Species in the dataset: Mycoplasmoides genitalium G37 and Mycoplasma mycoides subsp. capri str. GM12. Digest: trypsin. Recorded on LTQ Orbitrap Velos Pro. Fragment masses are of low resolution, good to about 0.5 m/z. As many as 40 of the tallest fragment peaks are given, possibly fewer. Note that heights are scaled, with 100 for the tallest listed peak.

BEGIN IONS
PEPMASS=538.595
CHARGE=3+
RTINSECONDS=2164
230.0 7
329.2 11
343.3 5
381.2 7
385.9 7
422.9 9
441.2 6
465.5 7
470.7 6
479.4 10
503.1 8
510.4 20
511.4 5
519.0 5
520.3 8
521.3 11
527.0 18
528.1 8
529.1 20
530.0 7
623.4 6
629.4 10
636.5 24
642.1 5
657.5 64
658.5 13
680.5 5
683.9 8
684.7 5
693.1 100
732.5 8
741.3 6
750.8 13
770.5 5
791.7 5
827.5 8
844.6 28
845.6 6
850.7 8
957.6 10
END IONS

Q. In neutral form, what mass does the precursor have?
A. It is 1612.763 Da, since (m/z − 1.00728) × 3 gives that value.

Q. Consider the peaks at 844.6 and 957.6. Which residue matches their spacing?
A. Spacing 113.0 -> leucine or isoleucine (L/I), residue mass 113.1.

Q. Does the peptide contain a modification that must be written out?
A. No, nothing to report.

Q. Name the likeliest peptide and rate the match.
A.
1. NDIKEEDIFEAYK	99%

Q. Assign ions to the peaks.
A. y3 381.2; y4 510.4; y5 657.5; y5++ 329.2; y6 770.5; y6++ 385.9; y10++ 636.5; y11++ 693.1; y12++ 750.8; b3 343.3; b7 844.6; b7++ 422.9; b8 957.6; b8++ 479.4; y4 iso1 511.4; y5 iso1 658.5; b7 iso1 845.6

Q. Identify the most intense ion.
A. The m/z 693.1 peak is y11++, meaning the last 11 residues (IKEEDIFEAYK), charge 2+.

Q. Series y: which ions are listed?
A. y3, y4, y5, y6, y10, y11 and y12.

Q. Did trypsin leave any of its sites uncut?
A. 1, on the C-terminal side of K4.

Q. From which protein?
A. Translation initiation factor IF-2 (infB, Q6MTQ0, Mycoplasma mycoides), residues 603 to 615.